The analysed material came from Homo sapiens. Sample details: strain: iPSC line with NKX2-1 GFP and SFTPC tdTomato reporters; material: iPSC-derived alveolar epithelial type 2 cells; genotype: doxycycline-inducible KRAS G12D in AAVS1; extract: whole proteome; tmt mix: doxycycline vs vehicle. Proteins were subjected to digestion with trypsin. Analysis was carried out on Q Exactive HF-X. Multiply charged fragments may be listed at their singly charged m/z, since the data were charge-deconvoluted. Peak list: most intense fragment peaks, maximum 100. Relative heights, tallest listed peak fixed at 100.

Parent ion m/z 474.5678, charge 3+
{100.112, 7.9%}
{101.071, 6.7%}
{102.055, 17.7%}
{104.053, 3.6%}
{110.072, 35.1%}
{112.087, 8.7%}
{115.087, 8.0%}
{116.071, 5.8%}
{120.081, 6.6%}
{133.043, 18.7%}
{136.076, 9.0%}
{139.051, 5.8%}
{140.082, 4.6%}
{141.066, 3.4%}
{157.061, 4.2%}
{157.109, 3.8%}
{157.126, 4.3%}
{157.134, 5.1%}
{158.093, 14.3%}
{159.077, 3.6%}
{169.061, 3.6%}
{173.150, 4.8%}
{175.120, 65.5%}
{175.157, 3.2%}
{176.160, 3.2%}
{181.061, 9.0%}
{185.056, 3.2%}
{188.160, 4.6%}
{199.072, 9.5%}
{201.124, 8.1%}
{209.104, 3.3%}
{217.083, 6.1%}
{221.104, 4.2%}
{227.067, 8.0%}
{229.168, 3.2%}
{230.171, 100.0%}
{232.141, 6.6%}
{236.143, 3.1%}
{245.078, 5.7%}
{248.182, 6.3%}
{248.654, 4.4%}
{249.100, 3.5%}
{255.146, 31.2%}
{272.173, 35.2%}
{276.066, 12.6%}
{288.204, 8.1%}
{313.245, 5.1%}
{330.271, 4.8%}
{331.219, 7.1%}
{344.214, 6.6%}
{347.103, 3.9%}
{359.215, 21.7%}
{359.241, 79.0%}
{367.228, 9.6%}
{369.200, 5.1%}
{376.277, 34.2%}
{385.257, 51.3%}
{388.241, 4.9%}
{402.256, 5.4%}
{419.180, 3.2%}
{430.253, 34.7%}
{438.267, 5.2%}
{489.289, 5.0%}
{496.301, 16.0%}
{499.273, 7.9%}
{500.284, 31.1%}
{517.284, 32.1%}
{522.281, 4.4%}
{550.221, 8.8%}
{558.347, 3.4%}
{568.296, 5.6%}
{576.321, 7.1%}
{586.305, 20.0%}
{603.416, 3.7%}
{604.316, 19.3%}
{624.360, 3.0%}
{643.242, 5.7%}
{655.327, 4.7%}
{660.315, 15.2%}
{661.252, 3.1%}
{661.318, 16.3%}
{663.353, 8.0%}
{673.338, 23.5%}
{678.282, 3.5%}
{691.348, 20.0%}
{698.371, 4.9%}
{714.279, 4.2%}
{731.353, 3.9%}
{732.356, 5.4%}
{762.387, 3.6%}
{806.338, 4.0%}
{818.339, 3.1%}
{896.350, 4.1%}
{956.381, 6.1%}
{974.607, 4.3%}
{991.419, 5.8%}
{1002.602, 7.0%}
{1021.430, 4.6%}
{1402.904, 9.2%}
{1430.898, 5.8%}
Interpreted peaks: 175.120: y1+ +R | 272.173: y2+ +P | 385.257: y3+ +L | 500.284: y4+ +D | 660.315: y5+ +C[+57.0215] | 731.353: y6+ +A | 359.215: b1+ +[+229.1629]-E | 430.253: b2+ +A | 517.284: b3+ +S | 604.316: b4+ +S | 691.348: b5+ +S | 762.387: b6+ +A | 157.109: y1-H2O+ | 158.093: y1-NH3+ | 255.146: y2-NH3+ | 499.273: b3-H2O+ | 586.305: b4-H2O+ | 673.338: b5-H2O+ | 331.219: a1+ | 402.256: a2+ | 489.289: a3+ | 576.321: a4+ | 663.353: a5+ | 347.103: internal-AC[+57.0215]D | 102.055: imm. E | 112.087: imm. R-NH3 | 133.043: imm. C(cam) | 230.171: tag ion
Proposed sequence: [+229.1629]-EASSSAC[+57.0215]DLPR (0.99)
Modified residues: a TMT 6/10/11-plex tag on the N-terminus and carbamidomethylation on C7
Formula: C54[13C]4H97N16[15N]O22S
Precursor error: -0.3 ppm
Share of listed intensity explained: 53%
Cleavages seen: 10 of 10
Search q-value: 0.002
Protein match: 2-aminoethanethiol dioxygenase (ADO, Q96SZ5)